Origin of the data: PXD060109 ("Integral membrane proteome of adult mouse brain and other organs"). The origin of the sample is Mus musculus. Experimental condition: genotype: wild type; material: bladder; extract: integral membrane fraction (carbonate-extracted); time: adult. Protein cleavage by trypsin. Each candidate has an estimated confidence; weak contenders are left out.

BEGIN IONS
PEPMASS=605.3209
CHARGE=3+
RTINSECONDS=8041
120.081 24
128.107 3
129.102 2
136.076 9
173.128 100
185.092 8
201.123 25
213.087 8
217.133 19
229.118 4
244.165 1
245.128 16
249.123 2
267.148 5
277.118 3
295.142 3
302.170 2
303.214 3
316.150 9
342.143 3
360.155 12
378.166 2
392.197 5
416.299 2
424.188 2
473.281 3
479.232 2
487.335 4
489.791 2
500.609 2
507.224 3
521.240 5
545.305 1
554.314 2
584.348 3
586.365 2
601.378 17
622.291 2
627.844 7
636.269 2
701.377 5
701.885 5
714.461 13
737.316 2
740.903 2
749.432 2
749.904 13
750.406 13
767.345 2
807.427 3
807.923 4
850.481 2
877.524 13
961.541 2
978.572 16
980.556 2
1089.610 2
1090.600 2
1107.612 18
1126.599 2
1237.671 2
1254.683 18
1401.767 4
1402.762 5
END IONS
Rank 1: SLDPFFETYINALRK (confidence 99%)
Modifications: none; Monoisotopic mass: 1812.9410 Da; Backbone bonds with an ion: 12 of 14; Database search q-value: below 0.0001; From protein: Keratin, type II cytoskeletal 4 (Krt4, P07744); Position in protein: 192-206; Species: Mus musculus; Order not shown by the fragments: S1-L2, R14-K15
What each peak is: immonium F 120.081, y1-H2O 129.102, immonium Y 136.076, a2 173.128, internal-DP-CO 185.092, b2 201.123, internal-DP 213.087, internal-PF-CO 217.133, internal-LD 229.118, internal-PF 245.128, internal-FE-CO 249.123, internal-FF-CO 267.148, internal-FE 277.118, internal-FF 295.142, y2 303.214, b3 316.150, internal-DPF 360.155, internal-FET 378.166, internal-PFF 392.197, y3 416.299, internal-FFE 424.188, y4 487.335, y8^2 489.791, internal-DPFF 507.224, internal-PFFE 521.240, y9-H2O^2 545.305, y9^2 554.314, y5-NH3 584.348, y5 601.378, internal-PFFET 622.291, y10^2 627.844, y11^2 701.377, y11^2 iso1 701.885, y6 714.461, y12-H2O^2 740.903, y12^2 749.904, y12^2 iso1 750.406, y7 877.524, y8-NH3 961.541, y8 978.572, y9-H2O 1089.610, y9 1107.612, y10 1254.683